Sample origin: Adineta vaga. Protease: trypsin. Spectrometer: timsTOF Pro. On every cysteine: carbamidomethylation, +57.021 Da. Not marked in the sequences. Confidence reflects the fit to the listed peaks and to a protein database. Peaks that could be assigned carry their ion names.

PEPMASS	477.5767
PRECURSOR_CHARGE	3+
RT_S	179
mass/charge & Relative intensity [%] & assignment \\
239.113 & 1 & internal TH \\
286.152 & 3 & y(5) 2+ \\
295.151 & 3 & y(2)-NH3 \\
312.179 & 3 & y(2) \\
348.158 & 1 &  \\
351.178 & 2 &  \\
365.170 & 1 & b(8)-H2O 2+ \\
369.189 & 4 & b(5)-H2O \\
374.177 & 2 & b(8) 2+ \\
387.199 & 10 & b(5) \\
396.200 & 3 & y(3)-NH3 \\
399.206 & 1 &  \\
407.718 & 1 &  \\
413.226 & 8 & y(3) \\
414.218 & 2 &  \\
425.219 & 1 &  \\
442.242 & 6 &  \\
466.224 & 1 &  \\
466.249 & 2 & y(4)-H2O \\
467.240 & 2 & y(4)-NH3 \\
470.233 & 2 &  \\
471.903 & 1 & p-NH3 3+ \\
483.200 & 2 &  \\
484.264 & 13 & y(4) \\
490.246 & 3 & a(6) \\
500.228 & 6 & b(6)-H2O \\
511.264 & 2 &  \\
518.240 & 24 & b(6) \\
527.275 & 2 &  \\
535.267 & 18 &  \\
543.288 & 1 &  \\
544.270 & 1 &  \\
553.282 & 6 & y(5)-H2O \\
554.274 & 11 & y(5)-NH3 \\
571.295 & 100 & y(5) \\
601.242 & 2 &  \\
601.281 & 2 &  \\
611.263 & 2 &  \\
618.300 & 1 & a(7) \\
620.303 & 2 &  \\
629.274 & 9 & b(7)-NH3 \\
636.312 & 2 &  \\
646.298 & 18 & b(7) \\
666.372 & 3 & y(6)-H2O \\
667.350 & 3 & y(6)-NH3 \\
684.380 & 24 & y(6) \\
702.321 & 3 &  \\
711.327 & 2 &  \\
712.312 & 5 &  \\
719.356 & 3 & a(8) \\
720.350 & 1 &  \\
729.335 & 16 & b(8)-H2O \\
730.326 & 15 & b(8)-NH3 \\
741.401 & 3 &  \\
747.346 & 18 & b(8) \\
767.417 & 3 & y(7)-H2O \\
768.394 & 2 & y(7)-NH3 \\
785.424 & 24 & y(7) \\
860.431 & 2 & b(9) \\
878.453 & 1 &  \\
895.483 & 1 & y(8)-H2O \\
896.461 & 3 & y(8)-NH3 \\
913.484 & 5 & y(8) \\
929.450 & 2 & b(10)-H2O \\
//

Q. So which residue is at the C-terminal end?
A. That is arginine (R).

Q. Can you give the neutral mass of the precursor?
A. It comes to 1429.708 Da, via (m/z − 1.00728) × 3.

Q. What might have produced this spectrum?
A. KGGGSMQTISATHR
Confidence: confident

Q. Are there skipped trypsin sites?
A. Total missed: 1 (after K1).

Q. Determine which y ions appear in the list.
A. y2, y3, y4, y5, y6, y7 and y8.

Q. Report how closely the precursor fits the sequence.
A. The m/z should be 477.5771 in theory, so the error is -0.9 ppm.